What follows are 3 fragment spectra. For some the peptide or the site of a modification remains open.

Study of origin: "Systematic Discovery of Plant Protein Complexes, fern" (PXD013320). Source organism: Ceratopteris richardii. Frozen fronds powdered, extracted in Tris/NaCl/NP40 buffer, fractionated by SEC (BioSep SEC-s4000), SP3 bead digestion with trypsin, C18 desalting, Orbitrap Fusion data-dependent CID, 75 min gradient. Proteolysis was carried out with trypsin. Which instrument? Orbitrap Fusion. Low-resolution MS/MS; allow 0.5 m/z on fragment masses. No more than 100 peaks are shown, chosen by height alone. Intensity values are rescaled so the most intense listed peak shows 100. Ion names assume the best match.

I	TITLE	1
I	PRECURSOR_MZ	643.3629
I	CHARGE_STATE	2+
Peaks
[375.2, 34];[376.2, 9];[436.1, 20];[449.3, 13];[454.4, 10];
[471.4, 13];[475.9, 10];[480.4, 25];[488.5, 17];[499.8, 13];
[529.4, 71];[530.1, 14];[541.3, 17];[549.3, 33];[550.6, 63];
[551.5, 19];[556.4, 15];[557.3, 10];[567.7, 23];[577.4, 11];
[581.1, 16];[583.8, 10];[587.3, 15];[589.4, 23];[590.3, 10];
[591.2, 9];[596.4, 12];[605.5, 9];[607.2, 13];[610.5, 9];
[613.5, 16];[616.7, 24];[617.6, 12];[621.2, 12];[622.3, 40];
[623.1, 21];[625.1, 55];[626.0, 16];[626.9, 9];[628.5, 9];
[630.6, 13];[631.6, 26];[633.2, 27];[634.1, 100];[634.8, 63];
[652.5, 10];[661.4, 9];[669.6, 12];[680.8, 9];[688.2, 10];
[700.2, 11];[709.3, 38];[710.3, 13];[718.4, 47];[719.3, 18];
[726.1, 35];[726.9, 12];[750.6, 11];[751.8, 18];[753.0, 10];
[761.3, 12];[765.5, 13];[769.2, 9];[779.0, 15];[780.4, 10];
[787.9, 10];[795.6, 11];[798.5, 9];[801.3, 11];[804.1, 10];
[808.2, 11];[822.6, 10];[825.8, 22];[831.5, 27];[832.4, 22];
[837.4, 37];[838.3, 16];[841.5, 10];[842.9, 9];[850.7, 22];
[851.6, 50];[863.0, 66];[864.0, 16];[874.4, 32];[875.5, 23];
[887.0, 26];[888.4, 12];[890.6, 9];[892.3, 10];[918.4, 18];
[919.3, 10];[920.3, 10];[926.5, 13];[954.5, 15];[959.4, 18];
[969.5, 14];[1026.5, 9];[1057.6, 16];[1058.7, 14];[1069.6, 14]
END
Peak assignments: none
Rank 1: no confident match

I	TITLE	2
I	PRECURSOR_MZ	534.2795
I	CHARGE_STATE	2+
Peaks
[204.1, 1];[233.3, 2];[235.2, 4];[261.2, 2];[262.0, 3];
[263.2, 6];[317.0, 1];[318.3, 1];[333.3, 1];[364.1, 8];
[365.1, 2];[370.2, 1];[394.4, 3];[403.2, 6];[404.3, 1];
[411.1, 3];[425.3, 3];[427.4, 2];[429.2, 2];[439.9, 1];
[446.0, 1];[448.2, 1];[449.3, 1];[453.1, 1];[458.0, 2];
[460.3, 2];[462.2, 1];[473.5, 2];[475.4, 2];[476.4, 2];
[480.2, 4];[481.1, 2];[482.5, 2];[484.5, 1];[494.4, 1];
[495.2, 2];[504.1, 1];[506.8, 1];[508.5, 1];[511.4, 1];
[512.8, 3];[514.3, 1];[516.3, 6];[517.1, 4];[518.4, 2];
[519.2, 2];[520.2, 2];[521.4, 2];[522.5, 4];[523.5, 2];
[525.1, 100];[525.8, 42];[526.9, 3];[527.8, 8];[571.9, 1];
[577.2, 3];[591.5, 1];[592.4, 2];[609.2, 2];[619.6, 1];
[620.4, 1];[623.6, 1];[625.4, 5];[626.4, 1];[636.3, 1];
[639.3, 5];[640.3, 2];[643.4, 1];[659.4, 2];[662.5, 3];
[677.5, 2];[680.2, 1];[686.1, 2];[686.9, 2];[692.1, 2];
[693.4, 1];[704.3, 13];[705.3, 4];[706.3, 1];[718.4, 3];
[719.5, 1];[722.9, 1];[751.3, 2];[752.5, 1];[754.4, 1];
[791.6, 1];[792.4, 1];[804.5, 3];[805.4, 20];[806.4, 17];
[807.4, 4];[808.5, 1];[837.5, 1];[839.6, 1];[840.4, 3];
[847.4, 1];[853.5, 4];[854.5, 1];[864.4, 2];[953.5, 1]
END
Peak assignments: 460.3 is y4+, 704.3 is y6+, 805.4 is y7+, 263.2 is b2+, 364.1 is b3+, 235.2 is a2+, 525.1 is prec-H2O++, 365.1 is b3+ M+1
Rank 1: VYTPFDAVR
Est. probability: 45%
Could also be: something else, 55%

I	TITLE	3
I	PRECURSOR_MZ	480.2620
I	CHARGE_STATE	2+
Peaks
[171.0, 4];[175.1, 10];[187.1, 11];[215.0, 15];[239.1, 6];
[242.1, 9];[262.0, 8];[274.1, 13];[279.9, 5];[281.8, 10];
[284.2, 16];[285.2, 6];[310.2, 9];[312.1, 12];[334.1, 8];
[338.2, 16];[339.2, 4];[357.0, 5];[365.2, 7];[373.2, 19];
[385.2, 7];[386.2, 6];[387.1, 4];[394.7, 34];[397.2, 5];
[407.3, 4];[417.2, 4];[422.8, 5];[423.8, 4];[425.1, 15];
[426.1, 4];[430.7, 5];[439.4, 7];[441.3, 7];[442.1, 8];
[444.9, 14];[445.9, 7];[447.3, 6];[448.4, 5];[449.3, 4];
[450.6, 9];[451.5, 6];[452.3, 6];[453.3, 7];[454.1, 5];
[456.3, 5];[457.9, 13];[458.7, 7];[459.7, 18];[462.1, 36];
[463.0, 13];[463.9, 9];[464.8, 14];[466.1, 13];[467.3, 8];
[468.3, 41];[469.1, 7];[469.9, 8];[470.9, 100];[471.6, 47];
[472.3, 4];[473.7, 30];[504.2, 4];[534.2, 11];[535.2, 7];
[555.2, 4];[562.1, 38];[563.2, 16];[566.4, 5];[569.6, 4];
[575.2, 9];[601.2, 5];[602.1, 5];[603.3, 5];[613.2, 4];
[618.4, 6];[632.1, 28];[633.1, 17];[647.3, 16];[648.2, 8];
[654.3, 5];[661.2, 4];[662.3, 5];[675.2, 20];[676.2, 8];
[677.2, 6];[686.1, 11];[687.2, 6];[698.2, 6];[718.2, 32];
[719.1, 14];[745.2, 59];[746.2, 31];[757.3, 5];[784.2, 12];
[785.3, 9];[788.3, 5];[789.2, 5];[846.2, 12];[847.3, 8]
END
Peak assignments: 175.1 is y1+, 274.1 is y2+, 575.2 is y5+, 632.1 is y6+, 745.2 is y7+, 373.2 is y7++, 846.2 is y8+, 215.0 is b2+, 385.2 is b4+, 442.1 is b5+, 686.1 is b7+, 310.2 is b3-H2O+, 187.1 is a2+, 470.9 is prec-H2O++, 687.2 is b7+ M+1, 746.2 is y7+ M+1, 847.3 is y8+ M+1
Rank 1: ITLGGEDVR
Est. probability: 80%
Could also be: something else, 20%